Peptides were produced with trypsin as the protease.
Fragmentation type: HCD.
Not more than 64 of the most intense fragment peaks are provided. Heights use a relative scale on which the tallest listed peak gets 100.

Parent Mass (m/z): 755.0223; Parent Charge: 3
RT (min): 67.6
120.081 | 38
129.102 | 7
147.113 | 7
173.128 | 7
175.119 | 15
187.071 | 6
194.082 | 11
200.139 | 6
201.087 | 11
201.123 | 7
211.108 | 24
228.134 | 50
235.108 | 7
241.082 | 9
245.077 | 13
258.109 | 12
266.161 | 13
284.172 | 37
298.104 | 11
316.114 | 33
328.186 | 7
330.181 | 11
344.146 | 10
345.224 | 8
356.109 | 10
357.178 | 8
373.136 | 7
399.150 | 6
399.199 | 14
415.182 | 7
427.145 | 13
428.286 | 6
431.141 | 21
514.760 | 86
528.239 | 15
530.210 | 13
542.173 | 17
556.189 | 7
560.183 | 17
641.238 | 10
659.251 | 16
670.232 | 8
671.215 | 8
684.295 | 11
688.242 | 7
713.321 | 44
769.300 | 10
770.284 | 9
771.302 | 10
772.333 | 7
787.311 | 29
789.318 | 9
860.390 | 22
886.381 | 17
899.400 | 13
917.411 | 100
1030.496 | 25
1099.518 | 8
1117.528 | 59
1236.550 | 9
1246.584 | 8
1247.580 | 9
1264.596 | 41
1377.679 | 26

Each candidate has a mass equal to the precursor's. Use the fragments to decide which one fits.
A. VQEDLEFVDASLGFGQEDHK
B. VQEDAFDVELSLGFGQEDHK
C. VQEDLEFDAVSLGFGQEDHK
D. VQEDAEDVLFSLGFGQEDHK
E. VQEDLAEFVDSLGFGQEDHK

D (VQEDAEDVLFSLGFGQEDHK).

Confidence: confident, 99%
Labelled peaks: 120.081 Imm-F; 129.102 y1-H2O; 147.113 y1; 173.128 int(SL-CO); 187.071 int(DA); 200.139 a2; 201.087 int(AE); 201.123 int(SL); 211.108 b2-NH3; 228.134 b2; 235.108 int(FS); 245.077 int(ED); 258.109 int(QE); 266.161 y2-H2O; 284.172 y2; 298.104 int(EDA-H2O); 316.114 int(EDA); 328.186 int(DVL); 344.146 int(EDV); 357.178 b3; 373.136 int(QED); 399.199 y3; 415.182 int(AEDV); 431.141 int(DAED); 528.239 y4; 713.321 y6; 769.300 b7-H2O; 770.284 b7-NH3; 787.311 b7; 860.390 y7; 886.381 b8; 899.400 y8-H2O; 917.411 y8; 1030.496 y9; 1099.518 y10-H2O; 1117.528 y10; 1246.584 y11-H2O; 1247.580 y11-NH3; 1264.596 y11; 1377.679 y12